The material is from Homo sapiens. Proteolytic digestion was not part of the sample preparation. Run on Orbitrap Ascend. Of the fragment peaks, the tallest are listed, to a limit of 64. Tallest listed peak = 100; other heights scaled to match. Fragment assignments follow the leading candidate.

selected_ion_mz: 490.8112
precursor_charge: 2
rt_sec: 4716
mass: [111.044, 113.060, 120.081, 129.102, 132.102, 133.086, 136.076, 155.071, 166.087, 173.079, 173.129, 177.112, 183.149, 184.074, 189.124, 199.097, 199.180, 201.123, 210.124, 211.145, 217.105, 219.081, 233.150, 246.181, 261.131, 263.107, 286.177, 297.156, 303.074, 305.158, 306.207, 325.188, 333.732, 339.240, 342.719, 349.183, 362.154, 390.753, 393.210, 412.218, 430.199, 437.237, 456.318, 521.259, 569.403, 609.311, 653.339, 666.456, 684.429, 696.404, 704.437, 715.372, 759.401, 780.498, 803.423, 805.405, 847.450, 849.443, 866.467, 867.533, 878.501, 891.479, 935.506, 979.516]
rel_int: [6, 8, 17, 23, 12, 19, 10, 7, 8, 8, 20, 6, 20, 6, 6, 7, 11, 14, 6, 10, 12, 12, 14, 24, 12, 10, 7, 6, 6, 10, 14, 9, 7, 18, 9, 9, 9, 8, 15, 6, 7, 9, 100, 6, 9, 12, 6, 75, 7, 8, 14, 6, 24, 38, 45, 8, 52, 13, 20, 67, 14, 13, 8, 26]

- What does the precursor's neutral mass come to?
  From (m/z − 1.00728) × 2 we get 979.608 Da.

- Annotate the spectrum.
  246.181 is y2 +KV | 456.318 is y4 +PI | 569.403 is y5 +I | 666.456 is y6 +P | 333.732 is y6 2+ | 780.498 is y7 +N | 390.753 is y7 2+ | 867.533 is y8 +S | 201.123 is b2 +IS | 412.218 is b4 +NP | 297.156 is b3-H2O | 173.129 is a2 | 325.188 is NPI internal | 339.240 is PIK internal

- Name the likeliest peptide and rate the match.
  ISNPIPIKV, probability 99%

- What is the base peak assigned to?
  Ion: y4. m/z: 456.318. Corresponds to the last 4 residues (PIKV), charge 1+.

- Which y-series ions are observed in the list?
  y2, y4, y5, y6, y7 and y8.

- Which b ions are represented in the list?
  b2 and b4.